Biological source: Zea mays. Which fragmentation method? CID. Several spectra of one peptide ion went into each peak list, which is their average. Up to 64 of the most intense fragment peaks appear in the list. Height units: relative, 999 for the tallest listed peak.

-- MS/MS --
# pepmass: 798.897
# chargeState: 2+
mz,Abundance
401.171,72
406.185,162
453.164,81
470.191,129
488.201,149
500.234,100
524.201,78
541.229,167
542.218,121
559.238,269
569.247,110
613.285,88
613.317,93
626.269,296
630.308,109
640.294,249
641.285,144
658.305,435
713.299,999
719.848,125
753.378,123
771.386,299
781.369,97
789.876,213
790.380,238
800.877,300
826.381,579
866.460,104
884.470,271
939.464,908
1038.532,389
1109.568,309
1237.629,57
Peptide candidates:
#1 GTSGGQAVLISGYSDGK (confidence 0.99)
PTMs: none; Theoretical neutral mass: 1595.7791 Da; Share of listed intensity explained: 88%; Bonds covered: 10 of 16; Residues the ladder does not order: G1-T2, S3-G5, S14-K17
Explained peaks: {"y_4+": 406.185, "b_6-H2O+": 470.191, "b_6+": 488.201, "b_7-H2O+": 541.229, "b_7-NH3+": 542.218, "b_7+": 559.238, "y_5+": 569.247, "y_6+": 626.269, "a_8+": 630.308, "b_8-H2O+": 640.294, "b_8-NH3+": 641.285, "b_8+": 658.305, "y_7+": 713.299, "y_15++": 719.848, "b_9-H2O+": 753.378, "b_9+": 771.386, "precursor-H2O++": 789.876, "precursor-NH3++": 790.380, "y_8+": 826.381, "b_10-H2O+": 866.460, "b_10+": 884.470, "y_9+": 939.464, "y_10+": 1038.532, "y_11+": 1109.568, "y_12+": 1237.629}